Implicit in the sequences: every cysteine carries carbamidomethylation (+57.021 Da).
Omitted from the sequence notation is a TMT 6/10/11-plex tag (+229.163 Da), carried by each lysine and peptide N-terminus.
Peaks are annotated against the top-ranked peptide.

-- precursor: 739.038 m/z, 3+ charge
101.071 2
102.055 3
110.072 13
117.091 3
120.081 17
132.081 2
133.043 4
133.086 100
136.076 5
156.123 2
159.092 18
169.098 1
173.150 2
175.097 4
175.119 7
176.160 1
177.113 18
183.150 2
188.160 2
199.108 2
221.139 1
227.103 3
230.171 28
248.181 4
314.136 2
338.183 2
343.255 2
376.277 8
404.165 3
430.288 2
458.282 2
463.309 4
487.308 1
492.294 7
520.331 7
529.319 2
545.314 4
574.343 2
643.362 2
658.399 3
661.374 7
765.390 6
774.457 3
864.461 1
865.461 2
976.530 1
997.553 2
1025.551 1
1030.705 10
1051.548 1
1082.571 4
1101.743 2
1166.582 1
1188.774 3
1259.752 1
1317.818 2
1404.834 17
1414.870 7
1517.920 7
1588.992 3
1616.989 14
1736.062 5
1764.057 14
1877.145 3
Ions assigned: 175.119 = y1 +R | 492.294 = y4 +GFL | 765.390 = y7 +SAD | 864.461 = y8 +V | 343.255 = b1 +L | 430.288 = b2 +S | 487.308 = b3 +G | 574.343 = b4 +S | 661.374 = b5 +S | 774.457 = b6 +L | 643.362 = b5-H2O | 120.081 = immonium F | 133.043 = immonium C(cam) | 159.092 = immonium W | 230.171 = tag ion
Best candidate: LSGSSLCSGSWVSADGFLR (firm, 99%)
PTMs: only the fixed ones
Formula: C93[13C]4H152N25[15N]O31S
Monoisotopic mass: 2214.0942 Da
Bond coverage: 10 of 18
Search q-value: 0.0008
Observed mass: 2214.092 Da

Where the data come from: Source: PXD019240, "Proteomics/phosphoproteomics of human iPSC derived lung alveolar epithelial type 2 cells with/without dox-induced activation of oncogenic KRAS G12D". Sampled organism(s): Homo sapiens. Experimental condition: strain: iPSC line with NKX2-1 GFP and SFTPC tdTomato reporters; material: iPSC-derived alveolar epithelial type 2 cells; genotype: doxycycline-inducible KRAS G12D in AAVS1; extract: whole proteome; tmt mix: doxycycline vs vehicle. Enzyme: trypsin. The instrument in this experiment was Q Exactive HF-X. Charge deconvolution was applied to those fragments whose charge was readable.